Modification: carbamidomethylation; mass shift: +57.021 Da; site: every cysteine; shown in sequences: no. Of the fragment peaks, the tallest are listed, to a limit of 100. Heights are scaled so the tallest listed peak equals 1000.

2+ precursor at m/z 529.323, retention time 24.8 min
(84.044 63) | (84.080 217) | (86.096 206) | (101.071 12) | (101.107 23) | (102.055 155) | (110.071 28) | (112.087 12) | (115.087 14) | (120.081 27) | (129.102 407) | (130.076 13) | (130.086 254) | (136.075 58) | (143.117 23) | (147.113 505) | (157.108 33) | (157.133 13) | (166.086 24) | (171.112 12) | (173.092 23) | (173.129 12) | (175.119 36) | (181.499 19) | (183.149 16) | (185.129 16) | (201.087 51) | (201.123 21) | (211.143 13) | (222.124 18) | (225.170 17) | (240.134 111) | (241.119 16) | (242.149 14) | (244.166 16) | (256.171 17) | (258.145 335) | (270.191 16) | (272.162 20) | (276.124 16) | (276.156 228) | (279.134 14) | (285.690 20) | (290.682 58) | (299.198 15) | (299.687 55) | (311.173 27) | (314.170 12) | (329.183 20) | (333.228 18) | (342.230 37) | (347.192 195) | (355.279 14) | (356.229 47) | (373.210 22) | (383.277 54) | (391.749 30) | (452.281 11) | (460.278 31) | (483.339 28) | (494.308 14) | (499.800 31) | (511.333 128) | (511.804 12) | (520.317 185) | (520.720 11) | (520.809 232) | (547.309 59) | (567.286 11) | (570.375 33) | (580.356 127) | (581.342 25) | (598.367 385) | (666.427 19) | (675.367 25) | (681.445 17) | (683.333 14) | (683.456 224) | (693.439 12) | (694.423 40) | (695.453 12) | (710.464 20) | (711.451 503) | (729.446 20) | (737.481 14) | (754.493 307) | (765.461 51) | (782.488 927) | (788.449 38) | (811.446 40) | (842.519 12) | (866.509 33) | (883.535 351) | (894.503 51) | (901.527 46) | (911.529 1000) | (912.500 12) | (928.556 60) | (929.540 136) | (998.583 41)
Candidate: RLLQSLAEK - 0.99
Chemical formula: C46H84N14O14
Theoretical neutral mass: 1056.6291 Da
Share of listed intensity explained: 87%
Bonds covered: 8 of 8
Protein match: Longevity-assurance protein (LAG1) domain-containing protein (TGME49_283710, A0A125YW34)
Location: 65-73
Taxon: Toxoplasma gondii
Residues whose order the peaks leave open: none
Peaks accounted for: 84.04 imm. E-H2O, 84.08 imm. K-NH3, 86.10 imm. L/I, 101.07 imm. Q, 101.11 imm. K, 102.06 imm. E, 112.09 imm. R-NH3, 129.10 y1-H2O, 130.09 y1-NH3, 147.11 y1, 157.13 int LA-CO, 173.09 int AE-CO, 173.13 int SL-CO, 185.13 int LA, 201.09 int AE, 201.12 int SL, 242.15 int LQ, 256.17 b4 2+, 258.15 y2-H2O, 270.19 b2, 272.16 int SLA, 276.16 y2, 290.68 b5-H2O 2+, 299.69 b5 2+, 314.17 int LAE, 329.18 y3-H2O, 347.19 y3, 355.28 a3, 356.23 b6 2+, 383.28 b3, 391.75 b7 2+, 460.28 y4, 483.34 a4, 494.31 b4-NH3, 511.33 b4, 520.32 prec-H2O 2+, 520.81 prec-NH3 2+, 547.31 y5, 570.38 a5, 580.36 b5-H2O, 581.34 b5-NH3, 598.37 b5, 675.37 y6, 683.46 a6, 693.44 b6-H2O, 694.42 b6-NH3, 711.45 b6, 754.49 a7, 765.46 b7-NH3, 782.49 b7, 788.45 y7, 883.54 a8, 894.50 b8-NH3, 901.53 y8, 911.53 b8

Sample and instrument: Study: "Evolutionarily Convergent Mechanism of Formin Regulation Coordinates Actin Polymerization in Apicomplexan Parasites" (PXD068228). The sample derives from Toxoplasma gondii ME49. Recorded for this sample: strain: ME49; extract: in-gel tryptic digest. Proteolytic enzyme: trypsin. What were the spectra measured on? Orbitrap Eclipse.